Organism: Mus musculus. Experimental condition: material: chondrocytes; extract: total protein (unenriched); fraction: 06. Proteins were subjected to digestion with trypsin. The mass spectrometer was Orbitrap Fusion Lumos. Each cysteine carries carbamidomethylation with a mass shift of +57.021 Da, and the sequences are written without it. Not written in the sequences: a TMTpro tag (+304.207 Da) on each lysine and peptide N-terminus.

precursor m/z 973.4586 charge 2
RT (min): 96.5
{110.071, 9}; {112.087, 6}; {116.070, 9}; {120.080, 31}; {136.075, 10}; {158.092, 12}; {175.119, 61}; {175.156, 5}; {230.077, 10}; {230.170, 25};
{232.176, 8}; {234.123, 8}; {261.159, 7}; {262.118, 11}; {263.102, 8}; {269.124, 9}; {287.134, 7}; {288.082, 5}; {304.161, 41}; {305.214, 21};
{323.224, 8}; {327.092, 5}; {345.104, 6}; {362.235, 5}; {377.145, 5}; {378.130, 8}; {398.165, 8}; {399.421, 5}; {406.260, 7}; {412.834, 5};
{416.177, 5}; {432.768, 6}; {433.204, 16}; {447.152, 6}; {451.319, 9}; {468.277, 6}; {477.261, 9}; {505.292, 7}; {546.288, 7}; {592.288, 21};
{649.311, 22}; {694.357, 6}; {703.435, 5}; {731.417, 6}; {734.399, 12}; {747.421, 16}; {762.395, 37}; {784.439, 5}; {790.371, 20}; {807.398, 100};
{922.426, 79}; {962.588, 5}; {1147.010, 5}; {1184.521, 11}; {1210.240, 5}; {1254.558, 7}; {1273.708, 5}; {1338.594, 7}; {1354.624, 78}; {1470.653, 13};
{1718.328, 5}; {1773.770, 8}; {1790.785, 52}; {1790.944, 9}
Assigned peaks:
  175.119 y1 +R
  304.161 y2 +E
  433.204 y3 +E
  546.288 y4 +I
  807.398 y6 +NF
  922.426 y7 +D
  1184.521 y9 +FD
  1354.624 y11 +GI
  362.235 b1 +G
  477.261 b2 +D
  592.288 b3 +D
  649.311 b4 +G
  762.395 b5 +I
  158.092 y1-NH3
  287.134 y2-NH3
  416.177 y3-NH3
  790.371 y6-NH3
  734.399 a5
  230.077 int. DN
  234.123 int. NF-CO
  261.159 int. IF
  262.118 int. NF
  263.102 int. FD
  288.082 int. DDG
  345.104 int. DDN
  377.145 int. DNF
  378.130 int. FDD
  112.087 imm. R-NH3
  120.080 imm. F
  305.214 tag ion
Top hit: GDDGIFDDNFIEER
Certainty: near certain
Error: +0.0 ppm; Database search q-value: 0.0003; Organism: Mus musculus; Order not fixed by the main ion series: F6-D7, N9-F10